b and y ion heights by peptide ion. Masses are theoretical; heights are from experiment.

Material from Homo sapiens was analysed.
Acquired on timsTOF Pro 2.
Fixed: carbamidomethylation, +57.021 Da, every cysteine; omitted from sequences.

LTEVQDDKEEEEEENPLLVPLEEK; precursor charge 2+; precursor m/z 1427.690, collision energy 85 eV
276.155 | 25.3 y2
344.182 | 23.0 b3
405.198 | 12.8 y3
443.250 | 13.3 b4
518.282 | 17.7 y4
571.309 | 21.2 b5
615.335 | 100.0 y5
686.336 | 12.0 b6
714.403 | 28.9 y6
801.362 | 8.7 b7
827.487 | 9.0 y7
929.457 | 22.0 b8
940.571 | 6.1 y8
1037.624 | 15.3 y9
1058.500 | 11.5 b9
1151.667 | 13.0 y10
1187.543 | 12.3 b10
1280.710 | 11.8 y11
1316.585 | 13.3 b11
1445.628 | 20.7 b12
1538.795 | 5.6 y13
1703.713 | 13.3 b14
1796.880 | 4.6 y15
1817.756 | 5.1 b15

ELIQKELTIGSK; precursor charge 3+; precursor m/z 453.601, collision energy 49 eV
291.166 | 100.0 y3
404.250 | 35.8 y4
505.298 | 93.8 y5
618.382 | 54.3 y6
747.425 | 65.4 y7
875.520 | 24.7 y8

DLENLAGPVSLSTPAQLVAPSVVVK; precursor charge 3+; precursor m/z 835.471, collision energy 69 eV
345.250 | 81.1 y3
358.161 | 13.5 b3
444.318 | 45.9 y4
472.204 | 45.9 b4
520.329 | 63.5 y10^2+
585.288 | 59.5 b5
628.403 | 47.3 y6
656.325 | 48.7 b6
699.440 | 63.5 y7
798.508 | 100.0 y8
911.592 | 41.9 y9
1039.651 | 13.5 y10
1109.584 | 86.5 b11
1207.741 | 74.3 y12
1395.821 | 33.8 y14
1508.905 | 31.1 y15

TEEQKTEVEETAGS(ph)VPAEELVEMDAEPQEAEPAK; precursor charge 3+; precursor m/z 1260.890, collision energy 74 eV
218.150 | 25.3 y2
231.098 | 19.0 b2
315.203 | 81.4 y3
359.174 | 13.4 b6^2+
360.140 | 3.3 b3
435.222 | 32.0 y8^2+
444.245 | 30.9 y4
488.199 | 19.7 b4
515.282 | 64.0 y5
602.272 | 24.5 b10^2+
616.294 | 20.8 b5
644.325 | 23.0 y6
652.796 | 24.5 b11^2+
717.341 | 19.3 b6
772.351 | 17.5 y14^2+
772.384 | 17.8 y7
846.384 | 21.2 b7
869.436 | 100.0 y8
898.385 | 19.3 b16^2+
945.452 | 36.1 b8
957.935 | 20.1 y17^2+
998.425 | 16.0 b18^2+
998.479 | 15.2 y9
1041.980 | 32.7 y19^2+
1062.946 | 33.4 b19^2+
1069.516 | 20.8 y10
1074.495 | 16.7 b9
1091.515 | 22.3 y20^2+
1169.023 | 11.9 b21^2+
1184.543 | 8.2 y11
1203.525 | 14.5 y22^2+
1203.538 | 21.9 b10
1233.544 | 21.9 b22^2+
1239.043 | 26.0 y23^2+
1299.064 | 22.3 b23^2+
1304.585 | 42.4 b11
1315.583 | 24.2 y12
1356.578 | 21.6 b24^2+
1375.622 | 8.2 b12
1418.609 | 24.5 y26^2+
1432.644 | 11.9 b13
1444.626 | 8.2 y13
1456.618 | 17.1 b26^2+
1543.694 | 10.8 y14
1569.173 | 8.2 b28^2+
1656.779 | 10.0 y15
1698.711 | 7.4 b15
1733.734 | 4.5 b31^2+
1785.821 | 16.0 y16
1866.800 | 22.3 b17
1914.864 | 10.0 y17

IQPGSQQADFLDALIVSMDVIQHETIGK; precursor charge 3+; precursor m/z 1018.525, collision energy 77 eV
204.134 | 52.0 y2
242.150 | 62.0 b2
317.218 | 55.0 y3
418.266 | 63.6 y4
483.256 | 55.0 b5
512.793 | 76.8 y9^2+
547.309 | 41.1 y5
570.306 | 32.6 y10^2+
611.315 | 14.7 b6
635.827 | 49.6 y11^2+
679.343 | 76.8 y12^2+
684.367 | 93.0 y6
728.877 | 50.4 y13^2+
739.373 | 21.7 b7
810.410 | 34.9 b8
812.426 | 30.2 y7
877.479 | 61.2 y16^2+
925.437 | 19.4 b9
925.510 | 89.2 y8
991.535 | 100.0 y18^2+
1024.579 | 16.3 y9
1065.069 | 62.0 y19^2+
1072.506 | 33.3 b10
1122.583 | 55.0 y20^2+
1139.605 | 34.1 y10
1158.101 | 26.4 y21^2+
1185.590 | 16.3 b11
1222.130 | 37.2 y22^2+
1270.646 | 33.3 y11
1286.160 | 51.2 y23^2+
1300.617 | 31.0 b12
1329.676 | 60.4 y24^2+
1357.678 | 58.2 y12
1371.654 | 10.1 b13
1406.713 | 59.7 y26^2+
1456.746 | 56.6 y13
1484.738 | 7.0 b14
1569.831 | 29.5 y14
1597.822 | 31.8 b15
1682.915 | 35.7 y15
1753.952 | 7.0 y16

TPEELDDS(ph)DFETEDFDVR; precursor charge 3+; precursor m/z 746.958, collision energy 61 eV
274.187 | 84.3 y2
328.150 | 45.3 b3
389.214 | 34.6 y3
457.193 | 37.7 b4
536.283 | 67.3 y4
570.277 | 31.4 b5
651.310 | 100.0 y5
685.304 | 34.6 b6
780.352 | 24.5 y6
800.331 | 25.1 b7
881.400 | 61.0 y7
1010.443 | 59.1 y8
1082.356 | 41.5 b9
1157.511 | 6.3 y9
1229.425 | 5.7 b10
1358.467 | 12.6 b11